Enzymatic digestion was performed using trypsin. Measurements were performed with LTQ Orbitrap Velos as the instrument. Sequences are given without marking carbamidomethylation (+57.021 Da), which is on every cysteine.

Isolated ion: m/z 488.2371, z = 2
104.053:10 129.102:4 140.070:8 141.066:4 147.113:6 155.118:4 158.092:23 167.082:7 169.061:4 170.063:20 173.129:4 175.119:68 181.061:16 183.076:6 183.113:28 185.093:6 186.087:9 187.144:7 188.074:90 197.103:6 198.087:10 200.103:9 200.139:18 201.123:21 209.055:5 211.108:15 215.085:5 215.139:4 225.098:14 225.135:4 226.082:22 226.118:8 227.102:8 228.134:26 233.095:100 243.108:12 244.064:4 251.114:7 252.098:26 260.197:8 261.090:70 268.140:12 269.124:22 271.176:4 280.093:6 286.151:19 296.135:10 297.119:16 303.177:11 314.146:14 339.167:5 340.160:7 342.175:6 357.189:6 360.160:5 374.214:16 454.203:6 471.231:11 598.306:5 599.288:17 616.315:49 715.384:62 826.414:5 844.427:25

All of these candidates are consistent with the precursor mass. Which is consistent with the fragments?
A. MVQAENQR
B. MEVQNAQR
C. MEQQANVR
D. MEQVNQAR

Option: B; peptide: MEVQNAQR.

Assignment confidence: 99%
Peak annotations:
104.053 immonium M
158.092 y1-NH3
175.119 y1
186.087 int NA
200.103 int AQ
200.139 int VQ-CO
228.134 int VQ
233.095 a2
243.108 int QN
261.090 b2
286.151 y2-NH3
303.177 y2
314.146 int QNA
342.175 int VQN
357.189 y3-NH3
360.160 b3
374.214 y3
471.231 y4-NH3
599.288 y5-NH3
616.315 y5
715.384 y6
826.414 y7-H2O
844.427 y7